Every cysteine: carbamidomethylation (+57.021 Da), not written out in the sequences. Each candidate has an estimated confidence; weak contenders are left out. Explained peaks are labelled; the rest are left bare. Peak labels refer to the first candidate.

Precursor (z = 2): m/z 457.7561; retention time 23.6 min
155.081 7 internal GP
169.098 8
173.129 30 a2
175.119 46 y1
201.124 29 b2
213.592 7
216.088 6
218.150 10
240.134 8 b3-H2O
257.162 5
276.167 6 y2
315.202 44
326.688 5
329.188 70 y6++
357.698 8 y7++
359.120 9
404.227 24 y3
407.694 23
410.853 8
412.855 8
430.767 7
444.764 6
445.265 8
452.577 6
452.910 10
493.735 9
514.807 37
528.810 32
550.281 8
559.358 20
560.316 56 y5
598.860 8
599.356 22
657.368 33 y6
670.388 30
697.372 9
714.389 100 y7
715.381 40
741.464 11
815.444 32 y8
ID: VTGPGVQTR (0.99)
Monoisotopic mass: 913.4981 Da | Precursor error: -0.5 ppm | Bond coverage: 7 of 8 | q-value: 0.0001 | Source protein: Methionine biosynthesis protein MetW (PA0389, Q9I6A6) | Organism: Pseudomonas aeruginosa | Order not fixed by the main ion series: G5-V6

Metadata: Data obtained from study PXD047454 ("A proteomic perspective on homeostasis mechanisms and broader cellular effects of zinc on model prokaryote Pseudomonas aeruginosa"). Sample species: Pseudomonas aeruginosa PAO1. Experimental condition: material: cells; medium: M9 minimal medium; time: 16 h (mid-log phase). Cleavage enzyme: trypsin. Run on Q Exactive.